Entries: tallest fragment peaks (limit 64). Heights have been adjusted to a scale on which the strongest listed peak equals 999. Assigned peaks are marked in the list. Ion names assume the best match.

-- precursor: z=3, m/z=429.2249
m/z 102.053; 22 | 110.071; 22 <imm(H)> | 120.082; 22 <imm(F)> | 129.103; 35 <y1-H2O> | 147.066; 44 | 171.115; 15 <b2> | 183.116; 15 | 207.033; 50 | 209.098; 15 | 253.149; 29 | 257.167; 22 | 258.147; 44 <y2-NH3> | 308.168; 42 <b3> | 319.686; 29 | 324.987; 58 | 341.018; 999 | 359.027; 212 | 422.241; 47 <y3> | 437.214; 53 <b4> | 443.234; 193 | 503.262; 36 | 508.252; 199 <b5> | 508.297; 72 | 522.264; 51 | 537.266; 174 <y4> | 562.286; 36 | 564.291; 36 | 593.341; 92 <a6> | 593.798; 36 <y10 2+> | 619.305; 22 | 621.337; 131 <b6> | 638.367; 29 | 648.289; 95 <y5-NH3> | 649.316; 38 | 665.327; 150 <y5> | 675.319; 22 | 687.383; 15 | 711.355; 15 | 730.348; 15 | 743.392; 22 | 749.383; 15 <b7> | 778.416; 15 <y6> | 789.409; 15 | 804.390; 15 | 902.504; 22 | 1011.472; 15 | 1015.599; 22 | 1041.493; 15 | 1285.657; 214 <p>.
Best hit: VAHEALQDFQK
Match confidence: strong, 90%
Modifications: none; Monoisotopic mass: 1284.6463 Da; Error: +5.1 ppm; Residues whose order the peaks leave open: F9-K11

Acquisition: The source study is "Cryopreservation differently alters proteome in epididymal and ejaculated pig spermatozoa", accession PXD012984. Source organism: Sus scrofa domesticus. Sperm pellets extracted in urea/thiourea/CHAPS buffer, cleaned by 1D SDS-PAGE, in-gel trypsin digestion; nanoLC C18 180 min gradient on TripleTOF 5600, data-dependent acquisition for the spectral library and SWATH for quantification. The sample: material: spermatozoa. Cleaved with trypsin. Mass spectrometer used: TripleTOF 5600.